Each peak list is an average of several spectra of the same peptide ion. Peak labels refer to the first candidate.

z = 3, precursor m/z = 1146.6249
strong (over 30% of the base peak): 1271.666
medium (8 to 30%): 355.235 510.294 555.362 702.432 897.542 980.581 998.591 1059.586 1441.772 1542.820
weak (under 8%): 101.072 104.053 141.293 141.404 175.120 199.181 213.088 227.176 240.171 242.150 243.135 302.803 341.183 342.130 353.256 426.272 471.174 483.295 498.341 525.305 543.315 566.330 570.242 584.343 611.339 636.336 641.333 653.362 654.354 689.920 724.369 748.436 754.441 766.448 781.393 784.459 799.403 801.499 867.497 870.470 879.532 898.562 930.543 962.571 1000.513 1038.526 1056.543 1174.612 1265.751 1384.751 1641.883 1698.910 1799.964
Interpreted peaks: 175.120 (y1+); 498.341 (y4+); 555.362 (y5+); 702.432 (y6+); 801.499 (y7+); 930.543 (y8+); 1059.586 (y9+); 1174.612 (y10+); 1271.666 (y11+); 636.336 (y11++); 1384.751 (y12+); 1441.772 (y13+); 1542.820 (y14+); 1641.883 (y15+); 1698.910 (y16+); 1799.964 (y17+); 227.176 (b2+); 355.235 (b3+); 426.272 (b4+); 483.295 (b5+); 584.343 (b6+); 784.459 (b8+); 897.542 (b9+); 998.591 (b10+); 1265.751 (b13+); 566.330 (b6-H2O+); 653.362 (b7-H2O+); 654.354 (b7-NH3+); 766.448 (b8-H2O+); 879.532 (b9-H2O+); 980.581 (b10-H2O+); 199.181 (a2+); 213.088 (int(PD)); 242.150 (int(LQ)); 243.135 (int(IE)); 342.130 (int(PDE)); 471.174 (int(PDEE)); 510.294 (int(PGIIE)); 570.242 (int(PDEEV)); 641.333 (int(PGIIEM)); 101.072 (imm(Q)); 104.053 (imm(M))
Putative peptide: LLQAGTSLLTPGIIEMTGVTGLPDEEVFGPLLR (99%)
Formula: C155H257N37O48S
Order taken from the database: S7-L8, P11-I13, I14-M16, P30-L32

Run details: The sample was prepared from Escherichia coli. Spectra were acquired by HCD fragmentation.